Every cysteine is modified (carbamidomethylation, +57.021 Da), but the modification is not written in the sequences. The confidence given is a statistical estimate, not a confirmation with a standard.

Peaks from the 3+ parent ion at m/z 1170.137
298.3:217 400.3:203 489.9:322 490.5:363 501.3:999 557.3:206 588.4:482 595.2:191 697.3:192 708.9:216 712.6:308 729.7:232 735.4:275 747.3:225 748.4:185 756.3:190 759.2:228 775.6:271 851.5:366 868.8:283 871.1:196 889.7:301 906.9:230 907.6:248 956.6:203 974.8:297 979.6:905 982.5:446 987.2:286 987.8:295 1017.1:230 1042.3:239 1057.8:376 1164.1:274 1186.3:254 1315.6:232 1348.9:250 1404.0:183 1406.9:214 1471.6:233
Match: VGDEVIVHCNQDDGDDEECNGGDPM[+15.9949]FSPTQR
ID confidence: 60%
Fragment annotation: y8(2+) (490.5) | y4 (501.3) | y5 (588.4) | b7 (712.6) | y6 (735.4) | y15(2+) (871.1) | y8 (979.6)

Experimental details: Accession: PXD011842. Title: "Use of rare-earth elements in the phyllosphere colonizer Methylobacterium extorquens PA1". Sample source (organism): Methylorubrum extorquens PA1. Experimental condition: strain: PA1; material: bacterial cells; setting: in planta (Arabidopsis thaliana phyllosphere). Protease used: trypsin. How were the spectra acquired? On Orbitrap Fusion, using HCD. MS2 resolution: low (0.5 m/z tolerance).